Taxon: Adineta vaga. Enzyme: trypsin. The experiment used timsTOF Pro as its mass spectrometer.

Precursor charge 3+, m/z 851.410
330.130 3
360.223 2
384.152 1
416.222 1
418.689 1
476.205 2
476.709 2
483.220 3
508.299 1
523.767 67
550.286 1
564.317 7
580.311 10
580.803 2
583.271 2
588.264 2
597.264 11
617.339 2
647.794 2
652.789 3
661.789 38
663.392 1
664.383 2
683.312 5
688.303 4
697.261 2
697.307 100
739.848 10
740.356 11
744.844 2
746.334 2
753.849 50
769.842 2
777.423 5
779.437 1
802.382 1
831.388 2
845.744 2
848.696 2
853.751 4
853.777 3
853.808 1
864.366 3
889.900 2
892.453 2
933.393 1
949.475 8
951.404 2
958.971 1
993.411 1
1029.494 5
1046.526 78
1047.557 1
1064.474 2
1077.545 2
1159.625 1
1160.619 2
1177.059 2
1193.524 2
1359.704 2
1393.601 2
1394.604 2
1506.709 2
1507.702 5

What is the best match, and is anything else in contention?
SIEM(+15.99)HHEALEEALPGDNVGFNVK
Estimated confidence: confident, 99%
Not ruled out: none found

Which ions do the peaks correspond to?
mz,ion
697.307,b(12)^2
1046.526,y(10)
523.767,y(10)^2
753.849,b(13)^2
661.789,b(11)^2
597.264,b(10)^2
580.311,y(11)^2
949.475,y(9)
564.317,y(5)
777.423,y(7)
1029.494,y(10)-NH3
688.303,b(12)-H2O^2
330.130,int. EEA
652.789,b(11)-H2O^2
483.220,int. PGDNV
744.844,b(13)-H2O^2
1394.604,b(12) 13C
1506.709,b(13)
588.264,b(10)-H2O^2
892.453,y(8)
476.709,b(8)^2 13C
845.744,p-NH3^3
1359.704,y(13)
476.205,b(8)^2
1064.474,b(9)
360.223,y(3)
1193.524,b(10)
1393.601,b(12)
951.404,b(8)
384.152,int. PGDN
802.382,b(14)^2
933.393,b(8)-H2O
1159.625,y(11)
663.392,y(6)

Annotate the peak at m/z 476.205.
mz=476.205; ion=b(8)^2; description=the first 8 residues (SIEMHHEA), charge 2+

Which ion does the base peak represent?
The ion at m/z 697.307 is b(12)^2, corresponding to the first 12 residues (SIEMHHEALEEA), charge 2+.

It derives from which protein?
Elongation factor 1-alpha (EDS130_LOCUS36440, A0A815L9W9, Adineta ricciae), residues 291 to 313 (other genes whose proteins hold it: 8).

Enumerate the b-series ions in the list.
b8, b9, b10, b11, b12, b13 and b14.